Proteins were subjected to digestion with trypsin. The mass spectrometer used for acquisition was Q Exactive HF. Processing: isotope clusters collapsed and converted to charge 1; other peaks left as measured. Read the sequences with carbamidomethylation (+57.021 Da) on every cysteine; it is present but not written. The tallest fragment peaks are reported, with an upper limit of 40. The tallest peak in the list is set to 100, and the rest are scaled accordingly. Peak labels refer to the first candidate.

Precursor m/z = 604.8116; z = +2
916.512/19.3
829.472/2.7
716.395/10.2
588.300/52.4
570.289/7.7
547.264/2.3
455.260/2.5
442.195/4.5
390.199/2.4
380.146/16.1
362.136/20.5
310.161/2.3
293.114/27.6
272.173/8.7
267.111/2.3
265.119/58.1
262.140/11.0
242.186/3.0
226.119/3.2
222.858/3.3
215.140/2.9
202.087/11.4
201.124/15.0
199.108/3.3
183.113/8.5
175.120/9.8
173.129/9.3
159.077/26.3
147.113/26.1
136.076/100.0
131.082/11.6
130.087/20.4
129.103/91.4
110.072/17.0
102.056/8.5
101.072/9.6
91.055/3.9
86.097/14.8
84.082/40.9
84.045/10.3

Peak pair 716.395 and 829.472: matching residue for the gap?
The spacing of 113.077 matches leucine or isoleucine (L/I), whose residue mass is 113.084.

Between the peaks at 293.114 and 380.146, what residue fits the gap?
Observed difference: 87.032. Matching residue: serine (S). Residue mass: 87.032.

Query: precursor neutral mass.
1207.609 Da. Working: subtract the proton mass 1.00728 from the m/z, then multiply by 2.

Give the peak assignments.
| m/z | ion |
|---|---|
| 84.045 | Imm-E-18 |
| 84.082 | Imm-K-17 |
| 86.097 | Imm-L/I |
| 102.056 | Imm-E |
| 129.103 | y1-18 |
| 130.087 | y1-17 |
| 131.082 | int TG-28 |
| 136.076 | Imm-Y |
| 147.113 | y1 |
| 159.077 | int TG |
| 173.129 | int SL-28 |
| 183.113 | int SL-18 |
| 199.108 | int PT |
| 201.124 | int SL |
| 242.186 | int LK |
| 262.140 | y2 |
| 265.119 | a2 |
| 293.114 | b2 |
| 362.136 | b3-18 |
| 380.146 | b3 |
| 390.199 | y4 |
| 442.195 | int PTGAD |
| 570.289 | y6-18 |
| 588.300 | y6 |
| 716.395 | y7 |
| 829.472 | y8 |
| 916.512 | y9 |

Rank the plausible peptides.
YESLKPTGADK (prob. 99%)

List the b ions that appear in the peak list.
b2 and b3.

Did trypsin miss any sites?
None were missed.